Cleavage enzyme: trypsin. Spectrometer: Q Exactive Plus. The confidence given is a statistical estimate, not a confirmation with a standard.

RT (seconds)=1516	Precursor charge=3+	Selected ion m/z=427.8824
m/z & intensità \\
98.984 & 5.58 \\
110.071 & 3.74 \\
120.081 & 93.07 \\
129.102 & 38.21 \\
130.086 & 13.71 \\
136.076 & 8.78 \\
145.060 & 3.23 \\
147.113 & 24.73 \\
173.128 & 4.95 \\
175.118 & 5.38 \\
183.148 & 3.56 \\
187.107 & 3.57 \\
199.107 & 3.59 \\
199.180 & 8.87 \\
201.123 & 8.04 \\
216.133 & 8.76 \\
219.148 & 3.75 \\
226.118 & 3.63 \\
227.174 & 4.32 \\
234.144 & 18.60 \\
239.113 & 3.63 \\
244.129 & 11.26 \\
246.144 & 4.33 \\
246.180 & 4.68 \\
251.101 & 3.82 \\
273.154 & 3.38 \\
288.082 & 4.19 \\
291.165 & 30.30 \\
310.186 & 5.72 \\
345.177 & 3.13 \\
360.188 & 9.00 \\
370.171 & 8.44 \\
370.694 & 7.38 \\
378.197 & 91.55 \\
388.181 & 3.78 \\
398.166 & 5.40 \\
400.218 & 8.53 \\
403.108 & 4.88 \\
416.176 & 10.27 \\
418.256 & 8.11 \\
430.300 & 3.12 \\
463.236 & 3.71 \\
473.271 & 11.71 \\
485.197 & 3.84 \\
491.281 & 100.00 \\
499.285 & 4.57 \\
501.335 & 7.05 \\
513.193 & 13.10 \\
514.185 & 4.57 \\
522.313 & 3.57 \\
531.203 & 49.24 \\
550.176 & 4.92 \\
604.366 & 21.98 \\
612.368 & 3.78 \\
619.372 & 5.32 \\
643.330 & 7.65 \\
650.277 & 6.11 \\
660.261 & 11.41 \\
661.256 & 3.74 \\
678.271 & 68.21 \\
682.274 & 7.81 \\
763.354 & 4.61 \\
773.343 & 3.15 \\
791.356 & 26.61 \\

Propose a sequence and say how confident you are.
KDGDDFLLSGSK
Probability: 0.99

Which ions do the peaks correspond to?
y_5 = 491.281 | immonium F = 120.081 | y_4 = 378.197 | b_6 = 678.271 | b_5 = 531.203 | y_1-H2O = 129.102 | y_3 = 291.165 | b_7 = 791.356 | y_1 = 147.113 | y_6 = 604.366 | y_2 = 234.144 | y_1-NH3 = 130.086 | b_5-H2O = 513.193 | y_5-H2O = 473.271 | b_6-H2O = 660.261 | b_2 = 244.129 | b_4 = 416.176 | y_4-H2O = 360.188 | int. LL-CO = 199.180 | a_2 = 216.133 | int. LS = 201.123 | a_6 = 650.277 | b_4-H2O = 398.166 | int. LS-CO = 173.128 | int. DGDD = 403.108 | y_5(2+) = 246.144 | int. LL = 227.174 | int. DGD = 288.082 | a_4 = 388.181 | b_2-H2O = 226.118 | a_3 = 273.154 | int. SG = 145.060 | b_7-H2O = 773.343 | int. LSGS = 345.177